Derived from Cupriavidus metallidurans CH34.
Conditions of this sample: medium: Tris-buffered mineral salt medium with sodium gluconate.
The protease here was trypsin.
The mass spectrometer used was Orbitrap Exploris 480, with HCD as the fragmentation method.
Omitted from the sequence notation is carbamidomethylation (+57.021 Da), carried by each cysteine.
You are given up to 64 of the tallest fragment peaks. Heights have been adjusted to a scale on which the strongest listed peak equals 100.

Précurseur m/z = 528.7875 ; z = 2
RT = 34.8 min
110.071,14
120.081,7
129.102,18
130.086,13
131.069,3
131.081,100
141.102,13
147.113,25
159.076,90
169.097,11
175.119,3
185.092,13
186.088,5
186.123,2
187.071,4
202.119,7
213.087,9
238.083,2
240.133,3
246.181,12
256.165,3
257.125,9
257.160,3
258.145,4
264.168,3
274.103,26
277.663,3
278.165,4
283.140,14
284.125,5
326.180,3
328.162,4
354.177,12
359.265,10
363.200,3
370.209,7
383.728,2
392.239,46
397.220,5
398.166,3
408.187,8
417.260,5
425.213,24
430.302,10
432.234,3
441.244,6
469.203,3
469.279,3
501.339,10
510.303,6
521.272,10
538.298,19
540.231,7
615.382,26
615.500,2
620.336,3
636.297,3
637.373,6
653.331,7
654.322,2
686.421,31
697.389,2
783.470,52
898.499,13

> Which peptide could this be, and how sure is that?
{"SADPANAALVK": 0.99}

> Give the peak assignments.
129.102 → y1-H2O
130.086 → y1-NH3
131.081 → a2
141.102 → int PA-CO
147.113 → y1
159.076 → b2
169.097 → int PA
185.092 → int DP-CO
186.088 → int AN
187.071 → int AD
213.087 → int DP
246.181 → y2
256.165 → int AAL
257.125 → int ANA
274.103 → b3
283.140 → int PAN
284.125 → int ADP
328.162 → int ANAA
354.177 → int PANA
359.265 → y3
370.209 → int NAAL
383.728 → y8-NH3++
392.239 → y8++
398.166 → int DPAN
425.213 → int PANAA
430.302 → y4
441.244 → y9-NH3++
501.339 → y5
538.298 → int PANAAL
615.382 → y6
686.421 → y7
783.470 → y8
898.499 → y9

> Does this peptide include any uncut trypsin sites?
None.

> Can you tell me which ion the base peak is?
It is a2 at m/z 131.081: the first 2 residues (SA), charge 1+, minus CO.

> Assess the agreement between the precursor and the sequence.
The theoretical m/z is 528.7878, which gives an error of -0.6 ppm.

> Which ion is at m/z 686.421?
You are looking at y7 at m/z 686.421, which corresponds to the last 7 residues (ANAALVK), charge 1+.